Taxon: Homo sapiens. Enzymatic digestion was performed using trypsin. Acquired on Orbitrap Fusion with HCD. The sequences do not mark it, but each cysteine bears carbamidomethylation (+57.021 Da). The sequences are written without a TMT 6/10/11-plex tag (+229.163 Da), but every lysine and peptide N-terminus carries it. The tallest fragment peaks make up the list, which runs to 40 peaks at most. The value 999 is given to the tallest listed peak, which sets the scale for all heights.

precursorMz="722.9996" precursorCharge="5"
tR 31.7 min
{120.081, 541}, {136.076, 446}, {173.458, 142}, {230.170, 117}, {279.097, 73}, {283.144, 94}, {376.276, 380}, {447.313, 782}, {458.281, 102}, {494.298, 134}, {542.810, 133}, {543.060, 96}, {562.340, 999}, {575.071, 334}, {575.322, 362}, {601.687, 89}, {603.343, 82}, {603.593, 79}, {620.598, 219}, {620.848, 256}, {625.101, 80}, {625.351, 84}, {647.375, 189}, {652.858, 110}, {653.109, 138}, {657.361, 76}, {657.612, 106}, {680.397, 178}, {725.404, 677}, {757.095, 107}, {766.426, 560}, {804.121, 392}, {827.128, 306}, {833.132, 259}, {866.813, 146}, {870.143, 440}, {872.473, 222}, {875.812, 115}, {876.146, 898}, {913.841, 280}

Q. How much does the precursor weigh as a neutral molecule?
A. In daltons, 3609.962, from (m/z − 1.00728) × 5.

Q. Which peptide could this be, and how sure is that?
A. IN(+0.98)GKDSIEKEHVEEISELFYDAK
Posterior probability: 95%

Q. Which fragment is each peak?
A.
y3: 562.340
b17(3+): 876.146
y2: 447.313
y4: 725.404
b14(3+): 766.426
immonium F: 120.081
immonium Y: 136.076
b15(3+): 804.121
y1: 376.276
b18(3+): 913.841
b16(3+): 833.132
y5: 872.473
b11(3+): 647.375
b12(3+): 680.397
b5(2+): 494.298
whole tag: 230.170
b2: 458.281
b10(3+): 601.687
internal YD: 279.097